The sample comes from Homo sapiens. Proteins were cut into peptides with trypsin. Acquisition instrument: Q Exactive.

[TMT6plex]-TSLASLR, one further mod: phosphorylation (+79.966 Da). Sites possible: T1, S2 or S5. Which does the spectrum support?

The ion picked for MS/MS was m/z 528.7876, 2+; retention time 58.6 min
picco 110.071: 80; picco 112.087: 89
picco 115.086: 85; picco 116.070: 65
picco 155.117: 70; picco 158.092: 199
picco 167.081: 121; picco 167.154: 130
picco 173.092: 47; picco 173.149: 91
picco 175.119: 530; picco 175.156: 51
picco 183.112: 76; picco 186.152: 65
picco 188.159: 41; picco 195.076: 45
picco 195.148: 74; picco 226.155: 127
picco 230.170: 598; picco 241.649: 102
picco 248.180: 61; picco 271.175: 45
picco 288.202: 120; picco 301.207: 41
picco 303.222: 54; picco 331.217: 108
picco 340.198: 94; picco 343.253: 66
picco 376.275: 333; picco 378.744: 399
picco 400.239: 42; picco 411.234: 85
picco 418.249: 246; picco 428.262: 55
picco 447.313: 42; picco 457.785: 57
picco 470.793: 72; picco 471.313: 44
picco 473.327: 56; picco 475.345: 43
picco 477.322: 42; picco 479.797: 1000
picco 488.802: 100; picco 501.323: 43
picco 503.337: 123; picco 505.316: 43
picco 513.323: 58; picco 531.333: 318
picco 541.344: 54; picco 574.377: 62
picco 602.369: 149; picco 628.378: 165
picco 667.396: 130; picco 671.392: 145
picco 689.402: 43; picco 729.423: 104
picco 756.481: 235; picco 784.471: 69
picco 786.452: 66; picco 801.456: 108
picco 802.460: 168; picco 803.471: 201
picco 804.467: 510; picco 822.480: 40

The modified site is S5, giving [TMT6plex]-TSLAS[Phospho]LR. b2 at 418.249, b3 at 531.333 and b4 at 602.369 can be matched with the modification on S5, but not with it on S2. The signal assigned to b2 at 418.249, b3 at 531.333 and b4 at 602.369 is compatible with S5 and not with T1.

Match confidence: highly likely, 85%
Close rivals: [TMT6plex]-TSIAS[Phospho]LR (less likely, 10%)
Labelled peaks, taking the likeliest candidate: imm(R-17) at 112.087, y1-17 at 158.092, y1 at 175.119, tag ion at 230.170, y2-17 at 271.175, y2 at 288.202, a1 at 303.222, b1 at 331.217, b2-18 at 400.239, b2 at 418.249, y4-98 at 428.262, precursor-98^2+ at 479.797, a3 at 503.337, b3-18 at 513.323, b3 at 531.333, y5-98 at 541.344, a4 at 574.377, b4 at 602.369, y6-98 at 628.378, b5-98 at 671.392, b6-98 at 784.471